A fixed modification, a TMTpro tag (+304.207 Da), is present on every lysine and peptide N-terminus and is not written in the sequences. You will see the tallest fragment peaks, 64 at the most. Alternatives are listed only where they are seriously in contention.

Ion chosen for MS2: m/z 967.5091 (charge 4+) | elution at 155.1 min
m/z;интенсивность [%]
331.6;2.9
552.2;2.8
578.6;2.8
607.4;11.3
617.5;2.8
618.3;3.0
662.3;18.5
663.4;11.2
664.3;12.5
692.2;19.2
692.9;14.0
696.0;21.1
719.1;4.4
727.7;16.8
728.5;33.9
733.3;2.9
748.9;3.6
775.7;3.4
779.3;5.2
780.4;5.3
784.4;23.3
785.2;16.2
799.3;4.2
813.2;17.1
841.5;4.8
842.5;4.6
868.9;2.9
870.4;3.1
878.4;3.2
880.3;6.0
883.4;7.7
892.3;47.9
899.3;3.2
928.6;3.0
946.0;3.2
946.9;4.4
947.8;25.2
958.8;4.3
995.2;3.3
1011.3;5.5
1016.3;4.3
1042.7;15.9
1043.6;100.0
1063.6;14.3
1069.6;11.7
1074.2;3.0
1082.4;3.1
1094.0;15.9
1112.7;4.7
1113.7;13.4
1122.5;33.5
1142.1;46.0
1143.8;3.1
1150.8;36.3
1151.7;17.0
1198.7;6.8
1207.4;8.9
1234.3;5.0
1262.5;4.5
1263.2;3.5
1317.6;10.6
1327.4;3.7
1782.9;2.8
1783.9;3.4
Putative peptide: FGQAATM(+15.99)EGIGAIGGTPPAFNRPAPGAEFAPNK - 99%
Monoisotopic mass: 3866.0071 Da
Matched intensity: 46%
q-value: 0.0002
Protein match: Non-POU domain-containing octamer-binding protein (Nono, Q99K48)
Protein's organism: Mus musculus
Residues the ladder does not order: F1-A5, T6-M7, E8-G9, I10-A12, A19-A24, P25-F29, P31-K33
Fragment assignments:
331.6 → y3++
607.4 → b9++
662.3 → y3
696.0 → y17+++
733.3 → y4
779.3 → b5
784.4 → b13++
813.2 → b14++
892.3 → b16++
946.0 → y15++
947.8 → y26+++
1063.6 → y7-NH3
1094.0 → y18++
1122.5 → y19++
1142.1 → y20-H2O++ or y20-NH3++
1150.8 → y20++
1207.4 → y21++
1317.6 → b24++
1782.9 → b16
1783.9 → b16 13C

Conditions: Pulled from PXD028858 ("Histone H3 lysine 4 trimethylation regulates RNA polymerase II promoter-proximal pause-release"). The biological material was derived from Mus musculus. Experimental condition: strain: E14 embryonic stem cells, DPY30-mAID; material: cells; extract: immunoprecipitate; mixed conditions: vehicle (DMSO) 0 h and auxin 8 h; anti-RNA polymerase II and IgG control pull-downs. Peptides were generated by digestion with trypsin. Fragmentation by CID; spectra measured on Orbitrap Fusion Lumos. MS2 resolution: low (0.5 m/z tolerance).